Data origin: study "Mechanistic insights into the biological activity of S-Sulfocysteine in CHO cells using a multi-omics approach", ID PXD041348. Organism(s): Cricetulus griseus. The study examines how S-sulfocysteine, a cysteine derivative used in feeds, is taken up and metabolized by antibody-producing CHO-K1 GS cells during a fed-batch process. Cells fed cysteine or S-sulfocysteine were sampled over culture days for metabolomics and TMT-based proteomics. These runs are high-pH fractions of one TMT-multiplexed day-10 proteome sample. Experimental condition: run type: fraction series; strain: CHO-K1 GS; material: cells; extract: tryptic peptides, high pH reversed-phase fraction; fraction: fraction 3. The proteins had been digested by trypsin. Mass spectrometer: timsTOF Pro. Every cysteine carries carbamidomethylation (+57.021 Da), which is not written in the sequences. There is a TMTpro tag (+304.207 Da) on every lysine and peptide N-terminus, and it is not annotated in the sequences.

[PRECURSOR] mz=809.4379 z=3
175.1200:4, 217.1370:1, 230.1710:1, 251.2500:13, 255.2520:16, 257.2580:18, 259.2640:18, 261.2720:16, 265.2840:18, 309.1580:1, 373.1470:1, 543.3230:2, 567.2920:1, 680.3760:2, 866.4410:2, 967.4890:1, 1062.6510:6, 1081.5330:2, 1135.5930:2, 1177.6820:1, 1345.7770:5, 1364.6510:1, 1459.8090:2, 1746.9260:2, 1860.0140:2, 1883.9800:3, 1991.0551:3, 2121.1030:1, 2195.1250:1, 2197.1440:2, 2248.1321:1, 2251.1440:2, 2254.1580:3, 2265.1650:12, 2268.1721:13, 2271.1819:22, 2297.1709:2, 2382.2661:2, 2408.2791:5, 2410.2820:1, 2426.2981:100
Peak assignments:
y1: 175.12
y5: 543.32
y7: 1062.65
y8: 1177.68
y10: 1345.78
y11: 1459.81
y14: 1746.93
y15: 1860.01
y16: 1991.06
b2: 567.29
b3: 680.38
b5: 866.44
b6: 967.49
b7: 1081.53
b10: 1364.65
b12: 1883.98
b15-H2O: 2121.10
prec: 2426.30
Leading candidate: MMLGETNPADSKPGTIR
How sure: very likely
Calculated monoisotopic mass: 2425.2954 Da
Bonds covered: 10 of 16
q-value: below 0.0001
Organism: Cricetulus griseus
Order not fixed by the main ion series: G4-E5, P8-A9, S11-K12, P13-I16